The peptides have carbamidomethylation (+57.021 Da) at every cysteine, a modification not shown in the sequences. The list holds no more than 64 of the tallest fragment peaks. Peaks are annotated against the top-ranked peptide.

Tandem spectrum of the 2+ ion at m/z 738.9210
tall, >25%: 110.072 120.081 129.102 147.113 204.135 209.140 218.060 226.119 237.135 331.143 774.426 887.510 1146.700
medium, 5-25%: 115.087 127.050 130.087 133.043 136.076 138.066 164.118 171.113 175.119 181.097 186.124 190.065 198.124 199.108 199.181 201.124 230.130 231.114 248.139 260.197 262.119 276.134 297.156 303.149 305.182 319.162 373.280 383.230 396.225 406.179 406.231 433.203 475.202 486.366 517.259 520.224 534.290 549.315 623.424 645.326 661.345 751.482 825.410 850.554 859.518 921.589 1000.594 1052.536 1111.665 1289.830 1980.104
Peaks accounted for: 218.060: b2; 1146.700: y10; 331.143: b3; 110.072: imm H; 147.113: y1; 129.102: y1-H2O; 260.197: y2; 921.589: y8; 661.345: int(PQAVQH); 130.087: y1-NH3; 297.156: int(PQA); 751.482: y6; 303.149: a3; 623.424: y5; 190.065: a2; 850.554: y7; 396.225: int(GLPQ); 133.043: a1; 486.366: y4; 373.280: y3
Call: CGLPQAVQHLIIK [0.99]
PTMs: only the fixed ones; Formula: C66H113N19O17S; Theoretical neutral mass: 1475.8283 Da; Intensity explained: 42%; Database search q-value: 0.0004

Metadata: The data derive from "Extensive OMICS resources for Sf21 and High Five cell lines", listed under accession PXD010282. The study's record names Spodoptera frugiperda and Trichoplusia ni. Sample conditions: strain: Sf21; material: cells; extract: tryptic peptides, high pH reversed-phase prefractionated; method: MaxQuant Andromeda peak list, HCD FTMS. Protein digestion was performed with trypsin. Peaks come from MaxQuant's processed lists, in which most multiply charged fragments are given as 1+.